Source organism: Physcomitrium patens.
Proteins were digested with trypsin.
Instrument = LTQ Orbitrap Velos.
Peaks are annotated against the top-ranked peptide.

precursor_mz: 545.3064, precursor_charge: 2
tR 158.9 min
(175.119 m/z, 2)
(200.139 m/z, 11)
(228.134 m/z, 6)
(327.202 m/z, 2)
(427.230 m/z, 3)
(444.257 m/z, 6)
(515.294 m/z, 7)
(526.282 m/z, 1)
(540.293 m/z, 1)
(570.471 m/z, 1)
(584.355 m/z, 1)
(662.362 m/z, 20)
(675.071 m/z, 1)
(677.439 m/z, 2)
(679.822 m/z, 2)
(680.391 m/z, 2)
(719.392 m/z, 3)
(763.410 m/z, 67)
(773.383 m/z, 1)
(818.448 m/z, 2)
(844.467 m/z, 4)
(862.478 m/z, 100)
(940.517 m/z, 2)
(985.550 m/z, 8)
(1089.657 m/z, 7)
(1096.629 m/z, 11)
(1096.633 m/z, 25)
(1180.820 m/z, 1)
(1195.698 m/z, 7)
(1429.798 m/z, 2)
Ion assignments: y1 175.12, a2 200.14, b2 228.13, b3 327.20, y4-NH3 427.23, y4 444.26, y5 515.29, y6 662.36, y7 763.41, y8 862.48
Likeliest peptide: NIVTFAPTAR
Confidence: firm, 99%
Monoisotopic mass: 1088.5978 Da | Share of listed intensity explained: 72% | Bonds covered: 6 of 9 | Protein match: Malate synthase (LOC112273017, A0A2K1IW57) | Position in protein: 549-558